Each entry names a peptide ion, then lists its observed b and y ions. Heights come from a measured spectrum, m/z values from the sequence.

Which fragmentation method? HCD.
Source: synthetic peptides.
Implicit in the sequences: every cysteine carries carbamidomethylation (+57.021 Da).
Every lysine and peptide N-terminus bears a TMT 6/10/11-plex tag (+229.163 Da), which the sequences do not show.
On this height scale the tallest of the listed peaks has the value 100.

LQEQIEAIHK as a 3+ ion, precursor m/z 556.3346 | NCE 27
257.17 66 y2^2
313.71 16 y3^2
343.25 4 b1
349.23 22 y4^2
376.28 49 y1
413.75 11 y5^2
470.29 4 y6^2
471.31 5 b2
513.33 100 y2
534.32 3 y7^2
600.36 9 b3
626.42 20 y3
646.36 18 b9^2
662.87 3 y9^2
697.46 17 y4
728.41 35 b4
826.50 10 y5
841.50 14 b5
970.54 14 b6
1041.58 25 b7
1154.66 17 b8

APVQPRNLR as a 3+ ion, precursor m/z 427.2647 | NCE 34
175.12 56 y1
288.20 7 y2
301.21 100 b1
328.20 12 y5^2
392.23 2 y6^2
398.26 15 b2
402.25 12 y3
439.77 14 b6^2
490.29 66 y8^2
496.80 28 b7^2
497.33 92 b3
553.34 27 b8^2
625.39 16 b4
655.40 4 y5
979.58 1 y8

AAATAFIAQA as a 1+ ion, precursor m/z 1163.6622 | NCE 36
218.11 1 y2
301.21 28 b1
372.24 39 b2
443.28 46 b3
544.33 76 b4
615.37 100 b5
762.43 82 b6
875.52 27 b7
946.56 10 b8

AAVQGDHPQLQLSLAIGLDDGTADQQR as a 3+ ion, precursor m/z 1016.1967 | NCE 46
175.12 16 y1
301.21 15 b1
303.18 3 y2
309.15 1 y5^2
372.24 31 b2
431.24 30 y3
454.74 25 b7^2
471.31 30 b3
503.27 4 b8^2
546.26 3 y4
567.30 21 b9^2
599.37 17 b4
617.30 3 y5
623.84 5 b10^2
656.39 10 b5
687.87 5 b11^2
771.42 100 b6
775.37 30 y7
890.40 10 y8
908.48 21 b7
1005.42 2 y9
1133.59 1 b9
1175.53 3 y11
1288.61 3 y12
1359.65 1 y13
1559.77 1 y15

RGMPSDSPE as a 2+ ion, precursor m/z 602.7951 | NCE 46
148.06 9 y1
245.11 100 y2
332.15 4 y3
336.20 6 b4^2
379.71 13 b5^2
386.27 13 b1
437.23 69 b6^2
443.29 6 b2
480.74 3 b7^2
574.33 9 b3
671.39 2 b4
758.42 6 b5
873.45 48 b6

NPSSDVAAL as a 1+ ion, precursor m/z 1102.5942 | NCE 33
344.21 74 b1
441.27 6 b2
528.30 15 b3
615.33 11 b4
730.36 100 b5
759.39 10 y8
829.43 44 b6
900.46 50 b7
971.50 30 b8

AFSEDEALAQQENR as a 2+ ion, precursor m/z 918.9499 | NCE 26
289.16 50 y2
301.21 50 b1
779.38 100 b5
1058.52 100 y9

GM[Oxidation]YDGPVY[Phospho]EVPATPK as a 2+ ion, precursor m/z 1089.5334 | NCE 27
287.19 2 b1
376.28 6 y1
434.23 6 b2
473.33 100 y2
574.38 22 y3
597.29 6 b3
645.41 3 y4
712.32 81 b4
742.47 79 y5
769.34 8 b5
841.53 9 y6
965.46 6 b7
970.58 3 y7
1208.49 3 b8
1213.61 3 y8
1337.53 5 b9
1409.73 4 y10
1436.60 26 b10
1466.75 29 y11
1581.78 2 y12
1604.69 5 b12
1705.74 5 b13

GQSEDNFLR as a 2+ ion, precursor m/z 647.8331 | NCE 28
175.12 68 y1
287.19 9 b1
288.20 7 y2
415.25 12 b2
435.27 6 y3
502.28 6 b3
504.74 6 y8^2
549.31 100 y4
631.32 21 b4
664.34 14 y5
746.35 84 b5
793.38 2 y6
860.39 25 b6
880.42 6 y7
1007.46 21 b7
1008.47 14 y8

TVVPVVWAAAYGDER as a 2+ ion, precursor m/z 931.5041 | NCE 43
175.12 38 y1
304.16 94 y2
331.22 100 b1
419.19 2 y3
430.29 77 b2
476.21 2 y4
529.35 35 b3
626.41 2 b4
639.27 2 y5
710.31 2 y6
725.48 8 b5
781.35 2 y7
824.54 7 b6
852.38 3 y8
1038.46 3 y9
1137.53 2 y10
1333.65 8 y12
1432.72 1 y13

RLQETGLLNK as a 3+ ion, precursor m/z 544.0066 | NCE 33
376.28 20 y1
378.73 20 b4^2
457.77 40 b6^2
490.32 100 y2
514.31 80 b7^2
570.85 40 b8^2
603.40 60 y3

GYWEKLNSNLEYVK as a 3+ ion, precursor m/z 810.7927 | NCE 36
287.19 12 b1
376.28 100 y1
450.26 25 b2
475.34 31 y2
561.82 31 b5^2
618.36 25 b6^2
636.33 19 b3
638.41 56 y3
675.38 50 b7^2
718.90 19 b8^2
765.38 25 b4
767.45 50 y4
775.92 81 b9^2
832.46 38 b10^2
833.50 25 y10^2
880.53 19 y5
896.99 69 b11^2
978.52 44 b12^2
991.06 19 y12^2
994.58 19 y6
1028.05 19 b13^2
1081.61 25 y7
1122.63 6 b5
1195.65 25 y8
1308.74 12 y9